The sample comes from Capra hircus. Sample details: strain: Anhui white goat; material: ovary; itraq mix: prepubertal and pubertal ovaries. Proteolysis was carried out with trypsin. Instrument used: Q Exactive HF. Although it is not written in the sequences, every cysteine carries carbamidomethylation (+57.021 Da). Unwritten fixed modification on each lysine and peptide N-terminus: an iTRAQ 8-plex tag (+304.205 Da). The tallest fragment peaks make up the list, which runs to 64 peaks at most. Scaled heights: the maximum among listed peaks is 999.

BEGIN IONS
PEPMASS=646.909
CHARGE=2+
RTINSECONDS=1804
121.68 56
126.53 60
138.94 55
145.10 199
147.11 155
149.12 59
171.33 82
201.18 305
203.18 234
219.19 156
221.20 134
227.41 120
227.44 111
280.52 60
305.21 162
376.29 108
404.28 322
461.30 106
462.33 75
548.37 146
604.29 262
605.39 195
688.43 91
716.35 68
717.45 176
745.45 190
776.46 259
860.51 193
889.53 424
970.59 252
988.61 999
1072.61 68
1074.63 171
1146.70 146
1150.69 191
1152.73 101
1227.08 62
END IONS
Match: VGVQGPK
Match probability: 85%
Close rivals: -
Modifications: only the fixed ones; Formula: C44[13C]14H101N15[15N]2O15; Calculated monoisotopic mass: 1291.8073 Da; Measured neutral mass: 1291.803 Da
Fragment ions: a1 (376.29), b1 (404.28), b2 (461.30), y2 (548.37), y3 (605.39), b4 (688.43), a5 (717.45), b5 (745.45), y6 (889.53)